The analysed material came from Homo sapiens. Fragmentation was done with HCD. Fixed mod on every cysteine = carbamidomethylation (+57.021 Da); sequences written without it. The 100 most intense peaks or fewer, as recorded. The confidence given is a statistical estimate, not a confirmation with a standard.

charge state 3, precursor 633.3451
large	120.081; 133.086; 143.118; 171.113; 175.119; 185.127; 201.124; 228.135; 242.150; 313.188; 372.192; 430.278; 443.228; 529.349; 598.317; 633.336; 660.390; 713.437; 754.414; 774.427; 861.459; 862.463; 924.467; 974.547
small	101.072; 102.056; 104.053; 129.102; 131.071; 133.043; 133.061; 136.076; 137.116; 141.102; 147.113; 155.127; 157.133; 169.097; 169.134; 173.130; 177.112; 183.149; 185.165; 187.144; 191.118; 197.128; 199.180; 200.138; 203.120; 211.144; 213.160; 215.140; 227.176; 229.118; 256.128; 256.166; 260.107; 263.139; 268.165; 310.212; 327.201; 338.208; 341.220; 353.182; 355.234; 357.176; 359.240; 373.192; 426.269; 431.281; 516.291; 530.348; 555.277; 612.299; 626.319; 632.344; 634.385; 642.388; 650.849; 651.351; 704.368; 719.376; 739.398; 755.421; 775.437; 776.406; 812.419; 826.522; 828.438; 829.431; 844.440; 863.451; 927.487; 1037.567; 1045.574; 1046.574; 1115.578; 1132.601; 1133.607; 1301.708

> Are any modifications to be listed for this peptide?
Negative.

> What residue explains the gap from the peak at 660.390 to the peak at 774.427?
Gap of 114.037 observed, consistent with residue mass 114.043 for asparagine (N).

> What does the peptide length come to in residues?
Number of residues: 20.

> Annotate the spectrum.
y1 +R	175.119
y3 +AL	359.240
y4 +A	430.278
y5 +V	529.349
y6 +M	660.390
y7 +N	774.427
y8 +S	861.459
y9 +L	974.547
y10 +A	1045.574
y11 +S	1132.601
y13^2+ +PA	650.849
b2 +AV	171.113
b3 +A	242.150
b4 +A	313.188
b5 +L	426.269
b7 +GD	598.317
b11	924.467
b12 +L	1037.567
y8-NH3	844.440
y11-NH3	1115.578
a2	143.118
int(PAS)	256.128
int(AAL)	256.166
int(VAAL)	355.234
int(ALGD)	357.176
int(MVAA)	373.192
imm M	104.053
y4 13C	431.281
y5 13C	530.348
y7 13C	775.437
y8 13C	862.463
y10 13C	1046.574
y11 13C	1133.607

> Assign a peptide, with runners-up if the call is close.
- AVAALGDPASALSNMVAALR (almost certain)